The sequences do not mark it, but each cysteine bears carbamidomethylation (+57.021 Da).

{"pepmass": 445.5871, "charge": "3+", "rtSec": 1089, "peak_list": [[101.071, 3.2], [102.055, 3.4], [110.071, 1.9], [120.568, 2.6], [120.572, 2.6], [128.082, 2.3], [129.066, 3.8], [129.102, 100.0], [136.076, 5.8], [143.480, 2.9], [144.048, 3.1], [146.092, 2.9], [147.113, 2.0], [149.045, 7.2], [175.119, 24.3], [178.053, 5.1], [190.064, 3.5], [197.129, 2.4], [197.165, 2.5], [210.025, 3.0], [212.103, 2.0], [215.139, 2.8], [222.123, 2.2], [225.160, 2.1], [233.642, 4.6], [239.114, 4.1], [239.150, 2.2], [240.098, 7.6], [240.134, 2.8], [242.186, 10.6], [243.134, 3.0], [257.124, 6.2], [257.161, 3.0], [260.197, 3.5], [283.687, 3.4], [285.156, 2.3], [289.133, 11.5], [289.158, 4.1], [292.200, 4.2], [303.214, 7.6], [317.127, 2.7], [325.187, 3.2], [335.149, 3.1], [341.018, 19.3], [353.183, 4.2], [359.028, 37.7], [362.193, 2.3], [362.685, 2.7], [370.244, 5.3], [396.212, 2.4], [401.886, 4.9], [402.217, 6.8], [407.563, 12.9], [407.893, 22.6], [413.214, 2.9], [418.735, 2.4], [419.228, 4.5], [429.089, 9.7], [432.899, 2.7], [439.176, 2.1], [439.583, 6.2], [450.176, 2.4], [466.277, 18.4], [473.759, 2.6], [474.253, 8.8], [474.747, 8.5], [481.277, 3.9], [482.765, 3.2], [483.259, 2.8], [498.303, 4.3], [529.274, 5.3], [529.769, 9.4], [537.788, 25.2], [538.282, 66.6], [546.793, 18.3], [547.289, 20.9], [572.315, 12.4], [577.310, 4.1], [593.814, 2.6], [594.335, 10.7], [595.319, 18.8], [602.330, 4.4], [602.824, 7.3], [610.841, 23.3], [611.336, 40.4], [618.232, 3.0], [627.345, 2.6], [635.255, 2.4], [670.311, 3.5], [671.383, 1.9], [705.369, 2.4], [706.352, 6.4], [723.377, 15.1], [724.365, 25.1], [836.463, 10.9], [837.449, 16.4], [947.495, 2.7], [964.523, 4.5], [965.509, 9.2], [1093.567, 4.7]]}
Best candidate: IKQQIEQ(deam)YKR (0.90)
Bond coverage: 9 of 9
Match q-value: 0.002
Organism: Caenorhabditis elegans
Neutral mass: 1333.739 Da
Ions assigned:
m/z 101.071: immonium Q
m/z 102.055: immonium E
m/z 136.076: immonium Y
m/z 175.119: y_1
m/z 215.139: int IE-CO
m/z 225.160: b_2-NH3
m/z 233.642: y_3++
m/z 242.186: b_2
m/z 243.134: int IE
m/z 257.124: int QQ
m/z 257.161: int KQ
m/z 303.214: y_2
m/z 362.685: y_5++
m/z 370.244: b_3
m/z 407.893: y_9+++
m/z 419.228: y_6++
m/z 439.583: parent-H2O+++
m/z 466.277: y_3
m/z 474.253: y_7-H2O++
m/z 474.747: y_7-NH3++
m/z 481.277: b_4-NH3
m/z 483.259: y_7++
m/z 498.303: b_4
m/z 538.282: y_8-H2O++
m/z 547.289: y_8++
m/z 577.310: y_4-H2O
m/z 595.319: y_4
m/z 602.330: y_9-H2O++
m/z 602.824: y_9-NH3++
m/z 611.336: y_9++
m/z 706.352: y_5-H2O
m/z 724.365: y_5
m/z 837.449: y_6
m/z 947.495: y_7-H2O
m/z 965.509: y_7
m/z 1093.567: y_8

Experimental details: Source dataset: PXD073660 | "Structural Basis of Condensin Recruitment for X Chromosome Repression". The sample is from Caenorhabditis elegans. Experimental condition: treatment: BS3 cross-linking; dose: 0.5 mM BS3; extract: in-gel trypsin digest of cross-linked bands. Digestion was done with trypsin. The instrument in this experiment was Orbitrap Ascend.